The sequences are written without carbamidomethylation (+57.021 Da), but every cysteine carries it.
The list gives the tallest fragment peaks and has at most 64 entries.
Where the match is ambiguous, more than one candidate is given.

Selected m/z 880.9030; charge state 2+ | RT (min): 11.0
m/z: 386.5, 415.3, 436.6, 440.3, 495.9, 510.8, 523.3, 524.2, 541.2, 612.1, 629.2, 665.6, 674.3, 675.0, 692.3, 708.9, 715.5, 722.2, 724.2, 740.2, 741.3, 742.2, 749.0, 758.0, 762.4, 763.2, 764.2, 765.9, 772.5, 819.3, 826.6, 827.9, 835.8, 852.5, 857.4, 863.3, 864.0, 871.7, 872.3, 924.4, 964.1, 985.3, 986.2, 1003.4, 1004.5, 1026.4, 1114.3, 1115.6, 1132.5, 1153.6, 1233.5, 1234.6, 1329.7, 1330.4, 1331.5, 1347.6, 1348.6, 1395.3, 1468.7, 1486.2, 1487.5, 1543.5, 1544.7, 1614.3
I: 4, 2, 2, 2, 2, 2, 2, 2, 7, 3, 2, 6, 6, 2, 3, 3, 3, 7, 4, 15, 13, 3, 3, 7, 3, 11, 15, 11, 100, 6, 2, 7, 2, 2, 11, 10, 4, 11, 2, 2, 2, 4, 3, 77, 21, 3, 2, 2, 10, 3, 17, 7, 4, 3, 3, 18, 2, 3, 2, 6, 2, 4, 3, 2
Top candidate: GCPVNTEPSGPTCEKK, 99%
PTMs: only the fixed ones
Monoisotopic mass: 1759.7869 Da
Matched intensity: 66%
Cleavages seen: 8 of 15
Taxon: Homo sapiens
Assigned peaks: b6-NH3 612.1, b6 629.2, y12 2+ 674.3, b7-H2O 740.2, y6 762.4, y14-H2O 2+ 763.2, y14 2+ 772.5, y7 819.3, y15 2+ 852.5, parent-H2O 2+ 871.7, b9-H2O 924.4, y9-H2O 985.3, y9-H2O M+1 986.2, y9 1003.4, y9 M+1 1004.5, y10-H2O 1114.3, y10 1132.5, y11 1233.5, y11 M+1 1234.6, y12-NH3 1330.4, y12-NH3 M+1 1331.5, y12 1347.6, y12 M+1 1348.6, y14 1543.5, y14 M+1 1544.7

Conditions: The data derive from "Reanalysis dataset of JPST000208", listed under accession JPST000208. The sample was taken from Homo sapiens. Sample conditions: material: cultured cells; health: colorectal cancer; mixed cell lines: SW480 (non-metastatic) and SW620 (metastatic). Proteolysis was carried out with trypsin. The data come from LTQ Orbitrap Velos. Low-resolution MS/MS; allow 0.5 m/z on fragment masses.